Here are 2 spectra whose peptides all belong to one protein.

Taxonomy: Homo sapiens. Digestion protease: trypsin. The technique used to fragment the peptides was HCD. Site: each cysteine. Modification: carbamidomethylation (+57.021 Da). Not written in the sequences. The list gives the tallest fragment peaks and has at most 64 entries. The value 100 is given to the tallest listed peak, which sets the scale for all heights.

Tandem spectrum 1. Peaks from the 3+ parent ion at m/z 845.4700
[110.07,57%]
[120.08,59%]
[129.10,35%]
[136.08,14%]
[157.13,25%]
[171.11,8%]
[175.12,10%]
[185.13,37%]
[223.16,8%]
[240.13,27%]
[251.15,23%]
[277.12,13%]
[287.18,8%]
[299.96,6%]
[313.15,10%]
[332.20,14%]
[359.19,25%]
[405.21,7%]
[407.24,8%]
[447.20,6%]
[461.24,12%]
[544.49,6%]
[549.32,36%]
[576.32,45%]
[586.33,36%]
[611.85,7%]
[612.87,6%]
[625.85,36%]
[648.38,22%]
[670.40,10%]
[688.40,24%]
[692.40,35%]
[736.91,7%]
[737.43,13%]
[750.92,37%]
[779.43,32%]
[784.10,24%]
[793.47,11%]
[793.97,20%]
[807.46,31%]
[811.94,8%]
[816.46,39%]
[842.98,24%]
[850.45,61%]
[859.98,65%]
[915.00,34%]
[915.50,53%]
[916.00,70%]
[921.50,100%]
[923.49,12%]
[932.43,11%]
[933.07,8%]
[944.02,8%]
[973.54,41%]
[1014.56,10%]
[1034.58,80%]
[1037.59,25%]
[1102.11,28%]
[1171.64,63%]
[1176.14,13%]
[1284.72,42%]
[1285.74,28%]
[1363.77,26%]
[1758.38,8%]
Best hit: ALFEKVQPTHVIHLAAMVGGLFR
Probability: 90%
Other possibilities: none
Labelled peaks: 110.07 -> immonium H, 120.08 -> immonium F, 157.13 -> a2, 171.11 -> internal-GL, 175.12 -> y1, 185.13 -> b2, 223.16 -> internal-IH-CO, 251.15 -> internal-IH, 277.12 -> internal-FE, 332.20 -> b3, 405.21 -> internal-FEK, 461.24 -> b4, 549.32 -> y5, 576.32 -> b10^2, 586.33 -> y11^2, 625.85 -> b11^2, 648.38 -> y6, 670.40 -> b6-H2O, 688.40 -> b6, 692.40 -> y13^2, 750.92 -> b13^2, 779.43 -> y7, 784.10 -> y21^3, 807.46 -> b14^2, 816.46 -> b7, 842.98 -> b15^2, 850.45 -> y8, 859.98 -> y16^2, 915.00 -> y17-H2O^2, 915.50 -> y17-NH3^2, 916.00 -> y17-NH3^2 iso1, 921.50 -> y9, 944.02 -> b17^2, 973.54 -> y18^2, 1014.56 -> b9, 1034.58 -> y10, 1037.59 -> y19^2, 1102.11 -> y20^2, 1171.64 -> y11, 1284.72 -> y12, 1363.77 -> b12

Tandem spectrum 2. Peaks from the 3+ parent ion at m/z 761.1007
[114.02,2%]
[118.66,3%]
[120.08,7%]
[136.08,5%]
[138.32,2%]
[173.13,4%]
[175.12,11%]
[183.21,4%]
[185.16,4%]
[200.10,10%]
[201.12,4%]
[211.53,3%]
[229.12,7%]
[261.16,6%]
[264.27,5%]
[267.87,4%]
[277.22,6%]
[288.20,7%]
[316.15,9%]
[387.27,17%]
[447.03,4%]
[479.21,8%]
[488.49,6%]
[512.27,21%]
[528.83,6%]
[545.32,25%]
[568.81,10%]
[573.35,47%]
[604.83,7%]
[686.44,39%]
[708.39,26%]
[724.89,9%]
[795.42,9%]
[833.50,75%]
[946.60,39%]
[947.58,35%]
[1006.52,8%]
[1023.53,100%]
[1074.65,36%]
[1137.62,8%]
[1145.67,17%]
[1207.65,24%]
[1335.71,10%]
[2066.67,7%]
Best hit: RQFIYSLDLAQLFIWVLR
Probability: 99%
Other possibilities: none
Labelled peaks: 120.08 -> immonium F, 136.08 -> immonium Y, 173.13 -> internal-SL-CO, 175.12 -> y1, 200.10 -> internal-AQ, 201.12 -> internal-SL, 229.12 -> internal-LD, 261.16 -> internal-FI, 288.20 -> y2, 316.15 -> internal-SLD, 387.27 -> y3, 479.21 -> internal-YSLD, 512.27 -> b8^2, 545.32 -> b4, 568.81 -> b9^2, 573.35 -> y4, 686.44 -> y5, 708.39 -> b5, 724.89 -> b12^2, 795.42 -> b6, 833.50 -> y6, 946.60 -> y7, 1023.53 -> b8, 1074.65 -> y8, 1145.67 -> y9, 1207.65 -> b10, 1335.71 -> b11

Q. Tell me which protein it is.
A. GDP-L-fucose synthase (GFUS, Q13630).

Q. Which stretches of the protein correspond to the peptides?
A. ALFEKVQPTHVIHLAAMVGGLFR (56-78), RQFIYSLDLAQLFIWVLR (215-232).

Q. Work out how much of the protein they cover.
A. Residues covered: 41; residues in the protein: 321; coverage: 13%.